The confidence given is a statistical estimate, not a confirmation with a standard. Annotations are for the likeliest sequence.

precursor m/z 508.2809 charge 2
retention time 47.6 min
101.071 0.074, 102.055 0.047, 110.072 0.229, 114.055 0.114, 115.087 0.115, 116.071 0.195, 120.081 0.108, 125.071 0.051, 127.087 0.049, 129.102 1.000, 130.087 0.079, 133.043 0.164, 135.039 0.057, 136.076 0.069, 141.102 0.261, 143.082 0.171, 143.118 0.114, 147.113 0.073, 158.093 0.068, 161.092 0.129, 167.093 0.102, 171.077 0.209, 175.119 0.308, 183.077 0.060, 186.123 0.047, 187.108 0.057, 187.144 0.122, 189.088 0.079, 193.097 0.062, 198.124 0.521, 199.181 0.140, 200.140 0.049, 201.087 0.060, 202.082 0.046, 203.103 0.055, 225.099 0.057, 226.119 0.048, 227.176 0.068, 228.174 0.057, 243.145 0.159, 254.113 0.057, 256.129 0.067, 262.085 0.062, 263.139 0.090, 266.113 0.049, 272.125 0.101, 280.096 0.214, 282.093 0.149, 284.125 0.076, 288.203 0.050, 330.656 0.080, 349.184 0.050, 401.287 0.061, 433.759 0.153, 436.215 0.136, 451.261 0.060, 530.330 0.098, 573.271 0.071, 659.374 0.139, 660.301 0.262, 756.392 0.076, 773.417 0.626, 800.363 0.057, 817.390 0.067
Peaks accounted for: 102.06 = immonium E; 158.09 = y1-NH3; 175.12 = y1; 226.12 = b2-NH3; 243.15 = b2; 288.20 = y2; 401.29 = y3; 451.26 = y7^2; 530.33 = y4; 659.37 = y5; 756.39 = y6-NH3; 773.42 = y6
Proposed peptides:
  [Carbamidomethyl]-GKNEELIR (85%)
PTMs: carbamidomethylation on the N-terminus | Molecular formula: C42H74N14O15 | Calculated mass: 1014.5458 Da | Precursor mass error: +1.4 ppm | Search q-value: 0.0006 | Source protein: Lysophospholipase D GDPD3 (GDPD3, Q7L5L3) | Location: 153-160 | Organism: Homo sapiens | Neutral mass: 1014.547 Da | Order taken from the database: none

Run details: Derived from Homo sapiens. The sample: material: skin stratum corneum (tape strip); clinical group: actinic keratosis lesion. Peptides were produced with trypsin as the protease. Acquisition details: instrument Q Exactive, fragmentation HCD.